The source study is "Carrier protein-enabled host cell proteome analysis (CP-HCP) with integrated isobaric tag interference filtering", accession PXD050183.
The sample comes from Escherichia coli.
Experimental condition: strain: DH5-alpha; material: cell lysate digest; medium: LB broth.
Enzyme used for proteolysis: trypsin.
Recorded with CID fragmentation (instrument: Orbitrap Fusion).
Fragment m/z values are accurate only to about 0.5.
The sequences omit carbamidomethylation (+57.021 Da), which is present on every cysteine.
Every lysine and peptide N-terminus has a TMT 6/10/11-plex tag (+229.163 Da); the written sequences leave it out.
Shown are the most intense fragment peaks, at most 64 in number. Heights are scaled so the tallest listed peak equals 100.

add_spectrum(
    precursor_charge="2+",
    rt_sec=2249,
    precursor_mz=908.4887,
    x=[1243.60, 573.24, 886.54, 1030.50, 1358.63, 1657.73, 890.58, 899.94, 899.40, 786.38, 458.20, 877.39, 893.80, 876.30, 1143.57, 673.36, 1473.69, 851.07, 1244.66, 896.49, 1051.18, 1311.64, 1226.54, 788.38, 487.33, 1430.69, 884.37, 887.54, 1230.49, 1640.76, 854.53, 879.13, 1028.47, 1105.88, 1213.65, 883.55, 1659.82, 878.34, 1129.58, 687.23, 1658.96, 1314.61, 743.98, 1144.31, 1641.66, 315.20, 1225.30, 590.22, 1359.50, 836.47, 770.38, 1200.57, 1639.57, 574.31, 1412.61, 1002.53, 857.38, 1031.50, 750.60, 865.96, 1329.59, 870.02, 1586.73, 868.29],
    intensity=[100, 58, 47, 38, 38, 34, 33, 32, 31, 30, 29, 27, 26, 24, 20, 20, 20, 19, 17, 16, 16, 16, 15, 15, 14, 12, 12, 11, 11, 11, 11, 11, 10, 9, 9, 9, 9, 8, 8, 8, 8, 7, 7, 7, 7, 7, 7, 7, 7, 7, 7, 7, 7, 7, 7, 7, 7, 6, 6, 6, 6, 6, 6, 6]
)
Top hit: LDDNTIEISVTPNR
Assignment confidence: near certain
Modifications: only the fixed ones
Theoretical neutral mass: 1814.9577 Da
Mass error: +2.8 ppm
Share of listed intensity explained: 57%
Bond coverage: 10 of 13
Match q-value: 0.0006
From protein: Phenylalanine--tRNA ligase beta subunit (pheT, Q8XE32)
Order not shown by the fragments: I6-E7, P12-R14
Ions assigned:
y11: 1243.60
b3: 573.24
b7: 1030.50
y12: 1358.63
precursor-18^2: 899.40
y7: 786.38
b2: 458.20
b8: 1143.57
y6: 673.36
y13: 1473.69
y11 13C: 1244.66
b10-18: 1311.64
y11-17: 1226.54
b5: 788.38
y4: 487.33
b11: 1430.69
b6-17: 884.37
b9: 1230.49
y9: 1028.47
b9-17: 1213.65
b6-18: 883.55
y10: 1129.58
b4: 687.23
a1: 315.20
y12 13C: 1359.50
b5-18: 770.38
b3 13C: 574.31
b11-18: 1412.61
a7: 1002.53
b7 13C: 1031.50
b10: 1329.59